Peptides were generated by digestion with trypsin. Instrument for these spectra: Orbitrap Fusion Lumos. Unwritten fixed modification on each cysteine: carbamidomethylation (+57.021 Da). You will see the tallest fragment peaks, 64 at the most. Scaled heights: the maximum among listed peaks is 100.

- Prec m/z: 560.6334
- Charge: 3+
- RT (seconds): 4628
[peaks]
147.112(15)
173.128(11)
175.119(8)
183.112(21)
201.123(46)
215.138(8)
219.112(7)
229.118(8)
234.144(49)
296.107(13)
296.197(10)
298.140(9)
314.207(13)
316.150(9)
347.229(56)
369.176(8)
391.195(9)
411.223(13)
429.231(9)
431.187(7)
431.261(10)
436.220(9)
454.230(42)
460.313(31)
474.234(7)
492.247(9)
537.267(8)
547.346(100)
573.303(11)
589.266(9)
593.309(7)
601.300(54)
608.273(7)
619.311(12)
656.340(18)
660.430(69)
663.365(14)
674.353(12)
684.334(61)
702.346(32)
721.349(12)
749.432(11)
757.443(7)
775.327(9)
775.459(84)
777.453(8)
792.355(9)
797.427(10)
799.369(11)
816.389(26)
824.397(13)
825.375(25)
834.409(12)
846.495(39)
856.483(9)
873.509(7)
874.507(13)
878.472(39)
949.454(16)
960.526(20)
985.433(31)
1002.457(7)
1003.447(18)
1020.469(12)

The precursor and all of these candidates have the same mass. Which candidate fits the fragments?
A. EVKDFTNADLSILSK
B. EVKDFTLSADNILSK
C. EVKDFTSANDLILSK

Best fit: A

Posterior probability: 0.99
Ion assignments: 547.346 [y5]; 775.459 [y7]; 660.430 [y6]; 347.229 [y3]; 601.300 [b5-H2O]; 234.144 [y2]; 201.123 [a2]; 454.230 [b4-H2O]; 846.495 [y8]; 702.346 [b6-H2O]; 460.313 [y4]; 816.389 [b7-H2O]; 960.526 [y9]; 1003.447 [b9-NH3]; 147.112 [y1]; 314.207 [int(LSI)]; 1020.469 [b9]; 834.409 [b7]; 619.311 [b5]; 296.197 [int(LSI-H2O)]; 298.140 [int(DLS-H2O)]; 391.195 [int(KDF)]; 316.150 [int(DLS)]; 492.247 [int(KDFT)]; 229.118 [b2]; 1002.457 [b9-H2O]; 757.443 [y7-H2O]